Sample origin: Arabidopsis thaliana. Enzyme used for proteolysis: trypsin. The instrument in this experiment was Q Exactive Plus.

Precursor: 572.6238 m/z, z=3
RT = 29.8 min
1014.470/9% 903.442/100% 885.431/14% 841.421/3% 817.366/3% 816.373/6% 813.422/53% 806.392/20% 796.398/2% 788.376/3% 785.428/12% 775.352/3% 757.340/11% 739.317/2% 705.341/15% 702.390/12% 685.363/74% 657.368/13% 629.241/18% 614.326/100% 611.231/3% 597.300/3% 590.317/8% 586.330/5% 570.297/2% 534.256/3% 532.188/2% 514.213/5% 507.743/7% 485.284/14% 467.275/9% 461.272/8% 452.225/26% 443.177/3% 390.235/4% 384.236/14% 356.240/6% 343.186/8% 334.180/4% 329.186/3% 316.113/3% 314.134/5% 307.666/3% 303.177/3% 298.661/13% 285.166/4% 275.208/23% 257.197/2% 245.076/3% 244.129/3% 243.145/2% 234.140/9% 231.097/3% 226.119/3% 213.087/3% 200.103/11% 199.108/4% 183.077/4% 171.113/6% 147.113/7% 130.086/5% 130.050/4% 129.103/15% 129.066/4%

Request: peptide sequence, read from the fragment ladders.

The precursor ion at m/z 572.6238 carries charge 3+, so its neutral mass is 1714.850 Da.

Reading from the C-terminal end, the y series starts at water plus a proton (19.018):
y1 147.113: +128.095 = K
y2 275.208: +128.095 = K
y3 390.235: +115.027 = D
y4 461.272: +71.037 = A
y5 590.317: +129.045 = E
y6 705.341: +115.024 = D
y7 806.392: +101.051 = T
y8 903.442: +97.050 = P
Going from the last y ion to the whole peptide (MH+): 812.41 = unidentified residues

The b ladder begins at 1.007 (a proton) and is read from the N-terminus:
b2 285.166: +284.159 = a gap that may be Q + R (this step gives no order)
b3 384.236: +99.070 = V
b4 485.284: +101.048 = T
b5 614.326: +129.042 = E
b6 685.363: +71.037 = A
b7 813.422: +128.059 = Q

The steps fix [gap 284.159]VTEAQPTDEADKK, where a mass stands for residues that they leave open.

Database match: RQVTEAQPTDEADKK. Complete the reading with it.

284.159 = RQ (calculated 284.160)
Total: 1714.849 Da calculated, 1714.850 Da from the precursor.

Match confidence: 0.99
Ion assignments:
m/z 129.103: y1-H2O
m/z 130.086: y1-NH3
m/z 147.113: y1
m/z 171.113: int(PT-CO)
m/z 199.108: int(PT)
m/z 200.103: int(AQ)
m/z 213.087: int(TE-H2O)
m/z 226.119: int(QP)
m/z 231.097: int(TE)
m/z 234.140: b4-H2O²⁺
m/z 243.145: b4²⁺
m/z 244.129: int(DK)
m/z 245.076: int(DE)
m/z 257.197: y2-H2O
m/z 275.208: y2
m/z 285.166: b2
m/z 298.661: b5-H2O²⁺
m/z 307.666: b5²⁺
m/z 314.134: int(PTD)
m/z 316.113: int(DEA)
m/z 334.180: b6-H2O²⁺
m/z 343.186: b6²⁺
m/z 356.240: a3
m/z 384.236: b3
m/z 390.235: y3
m/z 443.177: int(PTDE)
m/z 452.225: y8²⁺
m/z 461.272: y4
m/z 467.275: b4-H2O
m/z 485.284: b4
m/z 507.743: y9-NH3²⁺
m/z 514.213: int(PTDEA)
m/z 586.330: a5
m/z 590.317: y5
m/z 597.300: b5-NH3
m/z 614.326: b5
m/z 629.241: int(PTDEAD)
m/z 657.368: a6
m/z 685.363: b6
m/z 705.341: y6
m/z 785.428: a7
m/z 788.376: y7-H2O
m/z 796.398: b7-NH3
m/z 806.392: y7
m/z 813.422: b7
m/z 885.431: y8-H2O
m/z 903.442: y8
m/z 1014.470: y9-NH3